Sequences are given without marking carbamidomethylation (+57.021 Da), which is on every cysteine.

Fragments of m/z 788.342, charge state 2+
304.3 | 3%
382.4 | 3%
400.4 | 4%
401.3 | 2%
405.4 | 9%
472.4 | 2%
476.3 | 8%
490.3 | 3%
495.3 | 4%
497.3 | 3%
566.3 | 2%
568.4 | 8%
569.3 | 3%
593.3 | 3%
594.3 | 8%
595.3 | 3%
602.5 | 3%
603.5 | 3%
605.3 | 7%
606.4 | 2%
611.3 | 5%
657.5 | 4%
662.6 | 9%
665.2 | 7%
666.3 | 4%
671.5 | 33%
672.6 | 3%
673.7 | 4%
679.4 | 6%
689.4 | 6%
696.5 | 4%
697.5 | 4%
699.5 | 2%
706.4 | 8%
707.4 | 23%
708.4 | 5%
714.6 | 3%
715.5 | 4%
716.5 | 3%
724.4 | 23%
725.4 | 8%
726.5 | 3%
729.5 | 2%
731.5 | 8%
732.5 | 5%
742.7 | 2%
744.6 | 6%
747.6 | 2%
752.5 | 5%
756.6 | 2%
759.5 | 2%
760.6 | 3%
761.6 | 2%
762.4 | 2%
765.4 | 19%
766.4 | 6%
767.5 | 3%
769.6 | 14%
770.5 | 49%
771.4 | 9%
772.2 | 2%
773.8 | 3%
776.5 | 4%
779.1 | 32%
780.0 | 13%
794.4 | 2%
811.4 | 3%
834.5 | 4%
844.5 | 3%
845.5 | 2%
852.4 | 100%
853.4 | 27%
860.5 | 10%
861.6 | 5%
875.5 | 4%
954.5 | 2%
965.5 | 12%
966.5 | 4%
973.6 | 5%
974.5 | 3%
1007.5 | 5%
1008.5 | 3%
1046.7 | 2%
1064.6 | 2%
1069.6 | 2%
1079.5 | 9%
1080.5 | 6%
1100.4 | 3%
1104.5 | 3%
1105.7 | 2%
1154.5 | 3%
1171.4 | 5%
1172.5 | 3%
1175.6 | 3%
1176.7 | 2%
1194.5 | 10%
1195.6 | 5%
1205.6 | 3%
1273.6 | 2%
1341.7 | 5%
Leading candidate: SFFDNISCEATER
Confidence: almost certain
Modifications: only the fixed ones
Elemental formula: C66H98N18O25S
Cleavages seen: 10 of 12
Neutral mass: 1574.669 Da
Peak identities: {"y2": 304.3, "b3": 382.4, "y3": 405.4, "y4": 476.3, "b4": 497.3, "b5-H2O": 593.3, "b5-NH3": 594.3, "b5-NH3 isotope": 595.3, "y5": 605.3, "y5 isotope": 606.4, "b5": 611.3, "y11-H2O++": 662.6, "y11++": 671.5, "b6-H2O": 706.4, "b6-NH3": 707.4, "b6-NH3 isotope": 708.4, "b6": 724.4, "b6 isotope": 725.4, "y6": 765.4, "y6 isotope": 766.4, "p-H2O++": 779.1, "b7-NH3": 794.4, "b7": 811.4, "y7": 852.4, "y7 isotope": 853.4, "b8-NH3": 954.5, "y8": 965.5, "y8 isotope": 966.5, "y9": 1079.5, "y9 isotope": 1080.5, "b9": 1100.4, "b10-NH3": 1154.5, "b10": 1171.4, "b10 isotope": 1172.5, "y10": 1194.5, "y10 isotope": 1195.6, "y11": 1341.7}

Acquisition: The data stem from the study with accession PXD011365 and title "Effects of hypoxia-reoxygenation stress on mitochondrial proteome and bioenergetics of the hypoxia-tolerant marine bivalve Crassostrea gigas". The sample analysed here came from Magallana gigas. Sample details: material: gill mitochondria; extract: phosphoprotein-enriched mitochondrial proteins. Proteins were cut into peptides with trypsin. Low-resolution MS/MS; allow 0.5 m/z on fragment masses.